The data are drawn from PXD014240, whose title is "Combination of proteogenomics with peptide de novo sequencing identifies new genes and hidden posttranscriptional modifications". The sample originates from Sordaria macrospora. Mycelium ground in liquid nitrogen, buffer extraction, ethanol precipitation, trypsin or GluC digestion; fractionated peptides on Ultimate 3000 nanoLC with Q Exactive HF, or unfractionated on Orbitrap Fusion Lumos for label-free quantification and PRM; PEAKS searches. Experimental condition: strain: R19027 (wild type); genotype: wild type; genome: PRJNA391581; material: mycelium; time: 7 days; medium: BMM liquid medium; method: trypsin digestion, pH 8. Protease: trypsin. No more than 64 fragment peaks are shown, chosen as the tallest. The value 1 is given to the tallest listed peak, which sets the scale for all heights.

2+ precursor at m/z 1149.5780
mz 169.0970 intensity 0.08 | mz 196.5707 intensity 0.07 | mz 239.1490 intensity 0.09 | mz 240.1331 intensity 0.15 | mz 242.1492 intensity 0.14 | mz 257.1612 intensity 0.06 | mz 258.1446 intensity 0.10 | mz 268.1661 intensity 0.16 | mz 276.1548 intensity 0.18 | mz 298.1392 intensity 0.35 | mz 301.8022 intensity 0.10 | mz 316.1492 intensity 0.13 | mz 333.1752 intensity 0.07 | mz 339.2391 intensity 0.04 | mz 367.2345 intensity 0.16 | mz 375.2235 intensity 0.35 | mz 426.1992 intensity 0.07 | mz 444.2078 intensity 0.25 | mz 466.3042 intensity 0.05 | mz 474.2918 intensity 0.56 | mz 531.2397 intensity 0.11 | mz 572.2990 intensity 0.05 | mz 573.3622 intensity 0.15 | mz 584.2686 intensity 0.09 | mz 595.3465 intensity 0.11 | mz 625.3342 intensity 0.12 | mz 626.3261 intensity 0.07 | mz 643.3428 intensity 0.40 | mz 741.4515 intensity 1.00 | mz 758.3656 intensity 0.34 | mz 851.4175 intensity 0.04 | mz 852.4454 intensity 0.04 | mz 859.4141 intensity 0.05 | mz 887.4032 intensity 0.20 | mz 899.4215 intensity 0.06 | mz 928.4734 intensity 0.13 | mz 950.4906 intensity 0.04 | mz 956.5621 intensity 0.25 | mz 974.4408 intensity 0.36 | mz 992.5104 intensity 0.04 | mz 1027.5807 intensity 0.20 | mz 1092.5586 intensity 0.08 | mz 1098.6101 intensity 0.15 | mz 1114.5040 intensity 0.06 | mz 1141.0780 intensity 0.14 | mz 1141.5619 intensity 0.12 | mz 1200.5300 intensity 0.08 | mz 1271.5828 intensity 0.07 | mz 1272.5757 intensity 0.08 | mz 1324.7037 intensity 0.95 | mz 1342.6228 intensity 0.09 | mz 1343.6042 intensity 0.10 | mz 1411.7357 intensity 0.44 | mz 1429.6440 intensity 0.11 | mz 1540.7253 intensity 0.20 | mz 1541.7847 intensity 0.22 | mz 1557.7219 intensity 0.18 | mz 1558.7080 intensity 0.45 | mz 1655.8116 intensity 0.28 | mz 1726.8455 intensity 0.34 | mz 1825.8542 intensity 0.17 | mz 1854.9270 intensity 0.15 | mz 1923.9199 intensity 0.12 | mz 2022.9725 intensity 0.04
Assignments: 169.0970 = int(PA), 242.1492 = int(LQ), 257.1612 = int(QK), 258.1446 = y2-H2O, 268.1661 = int(PAV), 276.1548 = y2, 298.1392 = b3-H2O, 316.1492 = b3, 367.2345 = int(PAVV), 375.2235 = y3, 426.1992 = b4-H2O, 444.2078 = b4, 466.3042 = int(PAVVV), 474.2918 = y4, 572.2990 = b5, 573.3622 = y5, 584.2686 = int(PEAASQ), 595.3465 = int(PAVVVE), 625.3342 = b6-H2O, 643.3428 = b6, 741.4515 = y7, 758.3656 = b7, 859.4141 = a8, 887.4032 = b8, 974.4408 = b9, 1027.5807 = y10, 1098.6101 = y11, 1141.0780 = precursor-NH3++, 1200.5300 = b11, 1271.5828 = b12, 1272.5757 = b12 M+1, 1324.7037 = y13, 1342.6228 = b13, 1411.7357 = y14, 1429.6440 = b14, 1557.7219 = b15, 1655.8116 = y16, 1726.8455 = y17, 1854.9270 = y18, 1923.9199 = b19, 2022.9725 = b20
Sequence: DSLQKADESPEAASQPAVVVEK
Confidence in the match: very strong
Modified residues: none; Formula: C97H160N26O38; Calculated monoisotopic mass: 2297.1387 Da; Precursor mass error: +1.2 ppm; Bond coverage: 16 of 21; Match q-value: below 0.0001; Protein: Uncharacterized protein (SMACR_06292, A0A8S8ZWH9); Position in protein: 586-607; Species: Sordaria macrospora; Neutral mass: 2297.141 Da; Residues whose order the peaks leave open: D1-L3, P10-E11, P16-A17, E21-K22